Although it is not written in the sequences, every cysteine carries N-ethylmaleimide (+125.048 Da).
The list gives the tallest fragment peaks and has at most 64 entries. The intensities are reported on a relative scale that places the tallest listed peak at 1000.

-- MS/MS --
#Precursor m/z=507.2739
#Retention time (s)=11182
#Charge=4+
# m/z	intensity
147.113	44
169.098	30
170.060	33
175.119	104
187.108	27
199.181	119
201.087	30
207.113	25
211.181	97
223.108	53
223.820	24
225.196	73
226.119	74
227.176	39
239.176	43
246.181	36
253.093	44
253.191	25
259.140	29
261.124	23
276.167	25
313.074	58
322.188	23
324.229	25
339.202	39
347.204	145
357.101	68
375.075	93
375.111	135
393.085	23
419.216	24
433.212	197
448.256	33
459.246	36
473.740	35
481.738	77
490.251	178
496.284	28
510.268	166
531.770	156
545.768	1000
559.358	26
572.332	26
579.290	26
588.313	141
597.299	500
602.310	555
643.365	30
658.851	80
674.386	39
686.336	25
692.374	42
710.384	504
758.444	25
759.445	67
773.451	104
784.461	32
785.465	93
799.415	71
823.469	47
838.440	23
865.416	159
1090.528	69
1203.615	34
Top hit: HDVDREIPQLILSYATR, probability 99%
PTMs: none; Chemical formula: C89H144N26O28; From protein: Zinc finger protein swm (swm, Q9VIV2); Protein positions: 953-969; Species: Drosophila melanogaster
Ions assigned: 175.119: y1; 199.181: int(LI-CO); 226.119: int(PQ); 227.176: int(LI); 253.093: b2; 259.140: y2-NH3; 276.167: y2; 339.202: int(IPQ); 347.204: y3; 433.212: b7 2+; 481.738: b8 2+; 496.284: int(REIP); 510.268: y4; 545.768: b9 2+; 572.332: y10-H2O 2+; 579.290: y5-H2O; 597.299: y5; 602.310: b10 2+; 658.851: b11 2+; 692.374: y6-H2O; 710.384: y6; 823.469: y7; 865.416: b7; 1090.528: b9; 1203.615: b10

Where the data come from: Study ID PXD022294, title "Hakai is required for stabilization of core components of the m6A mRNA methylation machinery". Source organism: Drosophila melanogaster. Conditions of this sample: strain: S2R+; material: cells; genotype: control knockdown (lacZ dsRNA). The peptides come from proteins digested with trypsin. Instrument and fragmentation method: Q Exactive Plus, HCD.